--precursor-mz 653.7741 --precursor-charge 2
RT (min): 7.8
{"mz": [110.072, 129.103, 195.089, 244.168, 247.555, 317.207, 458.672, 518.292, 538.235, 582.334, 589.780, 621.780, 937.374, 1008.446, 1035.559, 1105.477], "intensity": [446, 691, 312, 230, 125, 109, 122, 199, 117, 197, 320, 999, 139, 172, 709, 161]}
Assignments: 129.10 = y1-H2O, 110.07 = imm(H), 195.09 = b2, 244.17 = y2, 1105.48 = y11-CH4SO, 458.67 = b9^2+, 538.24 = b5
ID: HGDLDSSM[Oxidation]GM[Oxidation]PK [probable]
Modified residues: oxidation on M8 and oxidation on M10
Precursor mass error: +0.5 ppm
Matched intensity: 41%
Cleavages seen: 4 of 11
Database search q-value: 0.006
Protein: Cytochrome C (C3Y92_05095, A0A4P6HHP7)
Location: 227-238
Neutral mass: 1305.534 Da
Stretches of unproven order: H1-G2, D3-D5, S6-G9, P11-K12

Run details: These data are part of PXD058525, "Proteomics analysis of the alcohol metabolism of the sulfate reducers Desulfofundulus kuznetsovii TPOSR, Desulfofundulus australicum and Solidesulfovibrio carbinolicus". Sample details: material: cells; genotype: wild type; treatment: electron donor: methanol; dose: 20 mM; medium: sulfate basal medium with cobalt and vitamin B12; time: mid-exponential phase. Protein cleavage by trypsin. MS2 spectra: HCD, acquired on Orbitrap Exploris 480.